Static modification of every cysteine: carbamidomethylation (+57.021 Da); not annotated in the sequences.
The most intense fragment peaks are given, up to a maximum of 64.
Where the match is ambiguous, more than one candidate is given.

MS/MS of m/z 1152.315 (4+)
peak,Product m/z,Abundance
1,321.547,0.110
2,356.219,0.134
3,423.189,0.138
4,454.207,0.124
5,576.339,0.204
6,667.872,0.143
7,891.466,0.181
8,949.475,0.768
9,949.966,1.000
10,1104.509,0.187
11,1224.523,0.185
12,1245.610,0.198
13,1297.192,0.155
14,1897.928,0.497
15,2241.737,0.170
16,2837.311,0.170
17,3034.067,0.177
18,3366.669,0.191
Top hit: IDANSLLNFYAEYINGVPSEYTFSRGRLHDGM[+15.9949]INSDVHFK, 0.30; or LDANSLLNFYAEYINGVPSEYTFSRGRLHDGM[+15.9949]INSDVHFK, 0.30; or IIEPVDMFINNPTYHDIANFTYVPCPVSLSEHSLDSTIQK selected as M+1, 0.15; or something else, 0.25
Neutral mass: 4605.231 Da
Marked peaks, assuming the first: y16²⁺ 949.475 | b17 1897.928

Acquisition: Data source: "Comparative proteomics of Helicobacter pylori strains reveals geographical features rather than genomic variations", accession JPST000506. Sample details: organism: Helicobacter pylori. Proteolysis: trypsin.